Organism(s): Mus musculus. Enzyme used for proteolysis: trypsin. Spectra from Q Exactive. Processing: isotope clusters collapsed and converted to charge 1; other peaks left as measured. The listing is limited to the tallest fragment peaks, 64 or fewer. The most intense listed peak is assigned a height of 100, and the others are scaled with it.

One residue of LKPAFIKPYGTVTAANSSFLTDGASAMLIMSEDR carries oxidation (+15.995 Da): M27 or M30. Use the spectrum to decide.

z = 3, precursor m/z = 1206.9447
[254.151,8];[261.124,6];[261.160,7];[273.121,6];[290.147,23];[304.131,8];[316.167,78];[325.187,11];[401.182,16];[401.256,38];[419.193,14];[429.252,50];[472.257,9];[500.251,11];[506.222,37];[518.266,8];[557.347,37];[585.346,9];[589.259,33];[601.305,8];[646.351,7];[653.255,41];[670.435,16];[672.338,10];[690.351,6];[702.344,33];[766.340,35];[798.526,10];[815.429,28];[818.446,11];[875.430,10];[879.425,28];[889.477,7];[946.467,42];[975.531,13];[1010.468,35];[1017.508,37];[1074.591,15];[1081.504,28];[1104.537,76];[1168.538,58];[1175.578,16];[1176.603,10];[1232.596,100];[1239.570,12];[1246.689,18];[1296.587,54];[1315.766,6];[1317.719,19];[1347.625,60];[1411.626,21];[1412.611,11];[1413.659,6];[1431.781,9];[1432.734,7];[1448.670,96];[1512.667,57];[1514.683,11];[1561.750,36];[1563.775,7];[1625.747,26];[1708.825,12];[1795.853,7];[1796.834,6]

The site is M30, that is, LKPAFIKPYGTVTAANSSFLTDGASAMLIM(ox)SEDR. The assignment to M30 agrees with y5 at 653.255, y6 at 766.340 and y7 at 879.425, while the assignment to M27 does not.

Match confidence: 0.99
What each peak is: y2 at 290.147, y3 at 419.193, y4 at 506.222, y5 at 653.255, y6 at 766.340, y7 at 879.425, y8 at 1010.468, y9 at 1081.504, y10 at 1168.538, y11 at 1239.570, y12 at 1296.587, y13 at 1411.626, y14 at 1512.667, y15 at 1625.747, b5 at 557.347, b6 at 670.435, b7 at 798.526, b12 at 1315.766, y2-17 at 273.121, y3-18 at 401.182, y5-64 at 589.259, y6-64 at 702.344, y7-64 at 815.429, y8-64 at 946.467, y9-64 at 1017.508, y10-64 at 1104.537, y11-64 at 1175.578, y12-64 at 1232.596, y13-64 at 1347.625, y14-64 at 1448.670, y15-64 at 1561.750, y16-64 at 1708.825, y17-64 at 1795.853, PAF internal at 316.167, PAFI internal at 429.252